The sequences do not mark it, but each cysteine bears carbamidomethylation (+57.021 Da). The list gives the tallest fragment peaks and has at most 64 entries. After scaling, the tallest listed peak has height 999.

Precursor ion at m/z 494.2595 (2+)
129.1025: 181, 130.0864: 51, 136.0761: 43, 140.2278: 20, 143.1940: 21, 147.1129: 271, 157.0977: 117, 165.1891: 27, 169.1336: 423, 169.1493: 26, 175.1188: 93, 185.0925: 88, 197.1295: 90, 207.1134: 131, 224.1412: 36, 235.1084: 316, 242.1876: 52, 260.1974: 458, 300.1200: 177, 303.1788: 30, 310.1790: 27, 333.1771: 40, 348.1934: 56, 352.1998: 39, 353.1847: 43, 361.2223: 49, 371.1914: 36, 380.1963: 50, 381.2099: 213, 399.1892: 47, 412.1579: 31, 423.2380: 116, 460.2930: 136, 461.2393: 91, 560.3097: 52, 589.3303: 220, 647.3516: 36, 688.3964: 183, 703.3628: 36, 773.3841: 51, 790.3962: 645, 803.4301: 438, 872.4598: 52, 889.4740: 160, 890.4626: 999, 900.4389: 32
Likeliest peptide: PSDVEVSVR, probability 99%
Modified residues: none | Molecular formula: C41H70N12O16 | Matched intensity: 40% | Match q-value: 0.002 | From protein: Uncharacterized protein LOC113500244 (LOC113500244, A0A7E5W8D7) | Taxon: Trichoplusia ni | Order not shown by the fragments: S7-V8
Identified fragments: 890.4626 = y8 | 803.4301 = y7 | 589.3303 = y5 | 688.3964 = y6 | 300.1200 = b3 | 460.2930 = y4 | 157.0977 = a2 | 175.1188 = y1 | 185.0925 = b2 | 872.4598 = y8-H2O | 361.2223 = y3 | 399.1892 = b4 | 371.1914 = a4

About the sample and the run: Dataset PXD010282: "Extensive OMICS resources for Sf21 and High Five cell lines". Species listed for the study: Spodoptera frugiperda and Trichoplusia ni. Sample details: strain: High Five; material: cells; extract: tryptic peptides, high pH reversed-phase prefractionated; method: MaxQuant Andromeda peak list, HCD FTMS. Protein cleavage by trypsin. Note that fragments of known charge are reported as if singly charged.